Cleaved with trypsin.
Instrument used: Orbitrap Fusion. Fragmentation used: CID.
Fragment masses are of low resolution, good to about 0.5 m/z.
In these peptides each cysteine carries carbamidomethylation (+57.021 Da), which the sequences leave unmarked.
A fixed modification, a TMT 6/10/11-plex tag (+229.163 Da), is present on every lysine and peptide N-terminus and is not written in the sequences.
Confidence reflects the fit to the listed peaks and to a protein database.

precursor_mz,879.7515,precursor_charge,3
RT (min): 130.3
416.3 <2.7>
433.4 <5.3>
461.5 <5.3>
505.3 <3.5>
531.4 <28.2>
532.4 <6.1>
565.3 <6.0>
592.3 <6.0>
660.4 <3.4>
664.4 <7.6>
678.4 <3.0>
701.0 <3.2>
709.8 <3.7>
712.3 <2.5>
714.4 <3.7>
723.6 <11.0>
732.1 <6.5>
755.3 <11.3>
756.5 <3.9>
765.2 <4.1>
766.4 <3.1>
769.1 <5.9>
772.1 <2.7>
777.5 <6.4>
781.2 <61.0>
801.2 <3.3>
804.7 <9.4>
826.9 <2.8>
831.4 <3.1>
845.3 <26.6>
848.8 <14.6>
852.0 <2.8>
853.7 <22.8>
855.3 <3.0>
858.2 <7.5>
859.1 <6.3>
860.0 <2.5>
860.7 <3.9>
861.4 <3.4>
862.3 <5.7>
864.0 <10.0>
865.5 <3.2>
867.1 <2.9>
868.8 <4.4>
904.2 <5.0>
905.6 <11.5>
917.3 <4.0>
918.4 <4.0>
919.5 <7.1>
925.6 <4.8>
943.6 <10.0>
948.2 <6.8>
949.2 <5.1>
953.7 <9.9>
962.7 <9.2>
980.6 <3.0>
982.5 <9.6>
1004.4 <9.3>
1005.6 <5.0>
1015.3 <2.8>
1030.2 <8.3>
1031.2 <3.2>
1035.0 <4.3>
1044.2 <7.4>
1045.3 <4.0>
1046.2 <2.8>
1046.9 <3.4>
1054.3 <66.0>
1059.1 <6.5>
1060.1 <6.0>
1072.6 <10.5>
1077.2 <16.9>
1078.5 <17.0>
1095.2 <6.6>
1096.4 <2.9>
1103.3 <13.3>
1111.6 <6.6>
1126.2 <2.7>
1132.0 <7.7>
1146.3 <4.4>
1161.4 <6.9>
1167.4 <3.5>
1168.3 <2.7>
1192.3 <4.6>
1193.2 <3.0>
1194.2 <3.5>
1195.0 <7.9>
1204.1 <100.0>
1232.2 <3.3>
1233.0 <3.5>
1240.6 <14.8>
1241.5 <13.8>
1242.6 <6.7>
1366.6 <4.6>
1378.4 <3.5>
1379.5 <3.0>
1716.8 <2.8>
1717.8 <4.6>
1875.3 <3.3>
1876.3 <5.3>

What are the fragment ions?
y18++	1054.3
b12++	781.2
b3+	531.4
b13++	845.3
b11++	723.6
b17++	1072.6
b15-H2O++	953.7
b15++	962.7
b16++	1044.2
y19++	1111.6
b3+ isotope	532.4
y6+	714.4
b4-H2O+	660.4
b20++	1232.2
b4+	678.4
y17++	980.6
y15+	1716.8
b2+	416.3

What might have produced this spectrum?
SVDFSRPQLGEDEFSYGFDGR
Certainty: 99%
Next best: nothing close

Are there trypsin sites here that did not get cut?
There are none.